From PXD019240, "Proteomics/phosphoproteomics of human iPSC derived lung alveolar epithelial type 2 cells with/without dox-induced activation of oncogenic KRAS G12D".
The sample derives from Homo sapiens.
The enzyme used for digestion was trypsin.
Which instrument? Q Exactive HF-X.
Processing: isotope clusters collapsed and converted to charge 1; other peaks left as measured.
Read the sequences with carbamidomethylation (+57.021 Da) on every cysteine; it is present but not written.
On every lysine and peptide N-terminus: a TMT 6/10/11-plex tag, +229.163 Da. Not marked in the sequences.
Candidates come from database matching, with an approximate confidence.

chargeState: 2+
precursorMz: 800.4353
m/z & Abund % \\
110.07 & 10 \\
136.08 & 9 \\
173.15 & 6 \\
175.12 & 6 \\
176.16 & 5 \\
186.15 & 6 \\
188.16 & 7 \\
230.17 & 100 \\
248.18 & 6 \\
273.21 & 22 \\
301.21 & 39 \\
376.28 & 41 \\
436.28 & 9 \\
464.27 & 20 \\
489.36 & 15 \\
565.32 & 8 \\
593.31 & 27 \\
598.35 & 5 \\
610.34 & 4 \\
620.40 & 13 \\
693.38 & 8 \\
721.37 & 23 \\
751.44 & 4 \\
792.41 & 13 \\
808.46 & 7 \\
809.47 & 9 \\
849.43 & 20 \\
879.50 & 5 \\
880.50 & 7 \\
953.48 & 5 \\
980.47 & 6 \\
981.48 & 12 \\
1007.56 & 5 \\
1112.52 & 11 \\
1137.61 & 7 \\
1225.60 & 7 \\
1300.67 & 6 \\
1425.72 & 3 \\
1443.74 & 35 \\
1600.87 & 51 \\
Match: AYEQAGMMLK
Est. probability: 99%
Alternatives: nothing close
Calculated monoisotopic mass: 1598.8566 Da | Share of listed intensity explained: 66% | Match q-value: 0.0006 | Protein: Gamma-soluble NSF attachment protein (NAPG, Q99747) | Residues: 77-86 | Neutral mass: 1598.856 Da | Residues the ladder does not order: none
Explained peaks: 376.28 y1, 489.36 y2, 620.40 y3, 751.44 y4, 808.46 y5, 879.50 y6, 1007.56 y7, 301.21 b1, 464.27 b2, 593.31 b3, 721.37 b4, 792.41 b5, 849.43 b6, 980.47 b7, 273.21 a1, 436.28 a2, 565.32 a3, 693.38 a4, 136.08 Imm-Y, 230.17 cleaved tag